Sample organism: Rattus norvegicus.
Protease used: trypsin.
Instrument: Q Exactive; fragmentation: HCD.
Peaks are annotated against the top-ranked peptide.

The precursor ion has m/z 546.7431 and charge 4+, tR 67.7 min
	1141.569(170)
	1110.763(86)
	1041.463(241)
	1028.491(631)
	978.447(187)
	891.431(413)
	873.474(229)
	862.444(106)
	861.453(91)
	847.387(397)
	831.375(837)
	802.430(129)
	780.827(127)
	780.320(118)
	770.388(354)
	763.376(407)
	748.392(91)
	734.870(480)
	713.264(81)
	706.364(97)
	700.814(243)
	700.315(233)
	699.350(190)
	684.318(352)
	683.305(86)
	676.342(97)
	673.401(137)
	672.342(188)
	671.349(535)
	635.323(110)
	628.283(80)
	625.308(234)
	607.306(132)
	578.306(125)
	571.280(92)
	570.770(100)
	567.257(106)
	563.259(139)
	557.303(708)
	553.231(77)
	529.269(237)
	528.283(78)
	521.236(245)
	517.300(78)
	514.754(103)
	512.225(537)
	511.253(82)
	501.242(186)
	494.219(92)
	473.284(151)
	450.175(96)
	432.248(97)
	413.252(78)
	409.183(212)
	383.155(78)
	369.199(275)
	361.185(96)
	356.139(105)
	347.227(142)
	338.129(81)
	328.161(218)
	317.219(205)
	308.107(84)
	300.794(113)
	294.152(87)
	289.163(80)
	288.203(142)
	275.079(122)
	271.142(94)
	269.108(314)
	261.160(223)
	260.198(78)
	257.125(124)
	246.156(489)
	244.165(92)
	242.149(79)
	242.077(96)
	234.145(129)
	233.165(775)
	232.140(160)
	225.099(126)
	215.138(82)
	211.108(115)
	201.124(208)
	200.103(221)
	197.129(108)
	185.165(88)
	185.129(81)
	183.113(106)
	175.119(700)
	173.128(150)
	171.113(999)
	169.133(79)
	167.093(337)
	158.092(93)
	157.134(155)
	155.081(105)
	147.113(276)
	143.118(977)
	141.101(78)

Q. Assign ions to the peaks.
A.
175.119	y1
232.140	y2
369.199	y3
684.318	y5
847.387	y6
1041.463	y7
521.236	y7^2
570.770	y8^2
628.283	y9^2
700.315	y11^2
780.320	y12^2
269.108	b2
356.139	b3
512.225	b5
625.308	b6
158.092	y1-NH3
338.129	b3-H2O
494.219	b5-H2O
607.306	b6-H2O
409.183	internal DVH[Carbamidomethyl]
700.814	y11^2 13C
780.827	y12^2 13C

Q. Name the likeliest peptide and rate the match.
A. MHSVGIC[Carbamidomethyl]GSDVH[Carbamidomethyl]YWEHGR, 90%

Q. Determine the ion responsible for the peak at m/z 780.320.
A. m/z 780.320 is y12^2: the last 12 residues (CGSDVHYWEHGR), charge 2+.

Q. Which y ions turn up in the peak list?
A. y1, y2, y3, y5, y6, y7, y8, y9, y11 and y12.

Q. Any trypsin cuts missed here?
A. No missed cleavages.

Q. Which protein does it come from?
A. Sorbitol dehydrogenase (Sord, P27867), residues 39 to 56.